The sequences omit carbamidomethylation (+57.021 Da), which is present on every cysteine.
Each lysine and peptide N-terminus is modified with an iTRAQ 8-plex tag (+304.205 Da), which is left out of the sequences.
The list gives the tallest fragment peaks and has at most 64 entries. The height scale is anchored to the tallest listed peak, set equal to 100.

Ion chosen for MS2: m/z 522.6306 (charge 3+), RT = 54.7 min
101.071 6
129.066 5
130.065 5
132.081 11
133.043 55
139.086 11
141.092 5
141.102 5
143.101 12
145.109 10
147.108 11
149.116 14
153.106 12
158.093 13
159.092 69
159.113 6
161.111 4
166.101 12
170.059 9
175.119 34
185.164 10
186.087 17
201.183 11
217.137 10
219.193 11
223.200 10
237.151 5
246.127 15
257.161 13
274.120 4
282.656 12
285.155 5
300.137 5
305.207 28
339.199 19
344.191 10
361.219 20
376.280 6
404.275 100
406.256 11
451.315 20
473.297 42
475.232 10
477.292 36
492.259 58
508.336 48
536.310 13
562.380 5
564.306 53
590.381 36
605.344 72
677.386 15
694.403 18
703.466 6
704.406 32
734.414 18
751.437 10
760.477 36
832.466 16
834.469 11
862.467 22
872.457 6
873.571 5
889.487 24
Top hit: VCIGQVIMSVR (confidence 0.99)
PTMs: only the fixed ones
Theoretical neutral mass: 1564.8736 Da
Mass error: -2.3 ppm
Protein match: QM (QM, Q5UBZ7)
Taxon: Ctenopharyngodon idella
Residues the ladder does not order: S9-V10
Fragment annotation: b1 (404.275) | y5 (605.344) | y4 (492.259) | imm C(cam) (133.043) | b2 (564.306) | y1 (175.119) | y6 (704.406) | y8 (889.487) | b5 (862.467) | y3 (361.219) | b4 (734.414) | int. GQ (186.087) | y7 (832.466) | int. CI-CO (246.127) | b3 (677.386) | y2-NH3 (257.161) | y1-NH3 (158.093) | a2 (536.310) | y4-NH3 (475.232) | y3-NH3 (344.191) | imm Q (101.071) | y8-NH3 (872.457) | a1 (376.280) | int. GQV (285.155) | int. CI (274.120)

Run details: Proteins were proteolysed with trypsin. For these measurements the instrument was Q Exactive.